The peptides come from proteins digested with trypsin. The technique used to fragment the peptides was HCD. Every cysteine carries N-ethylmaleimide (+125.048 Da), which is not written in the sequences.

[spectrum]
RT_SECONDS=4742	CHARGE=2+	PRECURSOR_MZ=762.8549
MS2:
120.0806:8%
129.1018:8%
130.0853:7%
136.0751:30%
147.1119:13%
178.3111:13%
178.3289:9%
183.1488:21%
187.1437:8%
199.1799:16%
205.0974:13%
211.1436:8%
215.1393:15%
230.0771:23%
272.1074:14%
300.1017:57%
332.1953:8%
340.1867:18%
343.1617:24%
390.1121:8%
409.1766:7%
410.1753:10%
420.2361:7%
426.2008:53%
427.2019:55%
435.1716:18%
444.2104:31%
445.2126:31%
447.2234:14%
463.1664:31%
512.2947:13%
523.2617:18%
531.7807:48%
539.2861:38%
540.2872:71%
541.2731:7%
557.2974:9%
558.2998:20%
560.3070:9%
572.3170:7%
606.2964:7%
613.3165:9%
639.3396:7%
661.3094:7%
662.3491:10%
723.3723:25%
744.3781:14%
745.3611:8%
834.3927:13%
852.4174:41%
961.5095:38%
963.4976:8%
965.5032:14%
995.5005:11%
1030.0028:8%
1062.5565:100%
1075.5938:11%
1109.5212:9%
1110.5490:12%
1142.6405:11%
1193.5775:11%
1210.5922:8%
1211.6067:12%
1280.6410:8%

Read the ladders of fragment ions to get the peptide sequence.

At charge 2+, a precursor m/z of 762.8549 gives a neutral mass of 1523.695 Da.

Reading from the C-terminal end, the y series starts at water plus a proton (19.018):
y1 147.1119: +128.0941 = K
y3 332.1953: +185.0834 = tentatively A + N, or G + Q, order unknown
y4 447.2234: +115.0281 = D
y5 560.3070: +113.0836 = L/I
y6 723.3723: +163.0653 = Y
y7 852.4174: +129.0451 = E
y8 965.5032: +113.0858 = L/I
y9 1062.5565: +97.0533 = P
From the last y ion to the intact peptide (MH+): 462.15 = a stretch of undetermined residues

We read the b series from the N-terminus, starting from a proton (1.007):
b2 300.1017: +299.0944 = tentatively A + C(+125.05), order unknown
b3 463.1664: +163.0647 = Y

Partial sequence: (299.0944 Da)YPLEYLD(185.0834 Da)K. Each L may be isoleucine.

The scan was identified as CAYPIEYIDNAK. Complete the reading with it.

299.0944 Da is C[Nethylmaleimide]A, whose residues add up to 299.094.
185.0834 Da is NA, whose residues add up to 185.080.
Whole peptide: calculated 1523.697 Da, measured 1523.695.

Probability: 99%
Assigned peaks: 147.11 [y(1)], 332.20 [y(3)], 447.22 [y(4)], 560.31 [y(5)], 723.37 [y(6)], 852.42 [y(7)], 965.50 [y(8)], 1062.56 [y(9)], 531.78 [y(9)++], 613.32 [y(10)++], 300.10 [b(2)], 463.17 [b(3)], 129.10 [y(1)-H2O], 130.09 [y(1)-NH3], 523.26 [y(9)-NH3++], 272.11 [a(2)], 435.17 [a(3)], 340.19 [internal PIE], 343.16 [internal IDN], 136.08 [imm Y]